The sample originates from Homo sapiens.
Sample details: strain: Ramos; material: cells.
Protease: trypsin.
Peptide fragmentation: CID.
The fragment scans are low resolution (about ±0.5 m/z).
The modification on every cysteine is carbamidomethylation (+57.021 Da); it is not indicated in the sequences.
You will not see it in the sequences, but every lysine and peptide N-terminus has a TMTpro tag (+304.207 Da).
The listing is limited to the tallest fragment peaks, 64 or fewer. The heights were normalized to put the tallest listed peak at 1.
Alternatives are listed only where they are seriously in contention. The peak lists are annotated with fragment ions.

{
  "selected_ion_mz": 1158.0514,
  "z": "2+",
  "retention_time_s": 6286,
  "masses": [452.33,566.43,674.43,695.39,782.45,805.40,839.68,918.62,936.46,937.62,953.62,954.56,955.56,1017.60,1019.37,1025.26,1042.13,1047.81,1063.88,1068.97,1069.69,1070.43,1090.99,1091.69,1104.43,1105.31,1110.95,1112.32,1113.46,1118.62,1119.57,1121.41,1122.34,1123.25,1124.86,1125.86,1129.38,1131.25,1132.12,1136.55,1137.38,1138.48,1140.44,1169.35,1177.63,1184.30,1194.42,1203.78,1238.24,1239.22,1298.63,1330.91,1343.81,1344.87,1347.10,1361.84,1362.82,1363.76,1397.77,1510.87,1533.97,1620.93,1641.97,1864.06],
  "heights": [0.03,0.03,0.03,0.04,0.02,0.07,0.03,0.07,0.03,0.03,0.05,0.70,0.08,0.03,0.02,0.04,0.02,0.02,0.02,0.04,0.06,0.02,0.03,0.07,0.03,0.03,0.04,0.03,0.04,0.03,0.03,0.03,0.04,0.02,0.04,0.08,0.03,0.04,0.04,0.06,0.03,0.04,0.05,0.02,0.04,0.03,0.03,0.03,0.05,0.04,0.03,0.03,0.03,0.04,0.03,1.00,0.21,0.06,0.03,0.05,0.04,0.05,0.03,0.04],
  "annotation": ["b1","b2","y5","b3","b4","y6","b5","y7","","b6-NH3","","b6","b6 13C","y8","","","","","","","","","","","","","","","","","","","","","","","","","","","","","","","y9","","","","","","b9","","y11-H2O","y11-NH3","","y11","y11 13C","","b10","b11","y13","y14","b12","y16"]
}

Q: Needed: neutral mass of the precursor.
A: 2314.088 Da, from (m/z − 1.00728) × 2.

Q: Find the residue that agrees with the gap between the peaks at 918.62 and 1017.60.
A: The two peaks differ by 98.98; this matches valine (V), residue mass 99.07.

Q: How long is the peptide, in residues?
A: A total of 17 residues.

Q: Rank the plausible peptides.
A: FNESGDPSCVIMQNWAR
Confidence: 99%

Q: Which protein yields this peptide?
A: Spliceosome associated factor 3, U4/U6 recycling protein (SART3, Q15020), residues 464 to 480.

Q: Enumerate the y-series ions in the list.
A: y5, y6, y7, y8, y9, y11, y13, y14 and y16.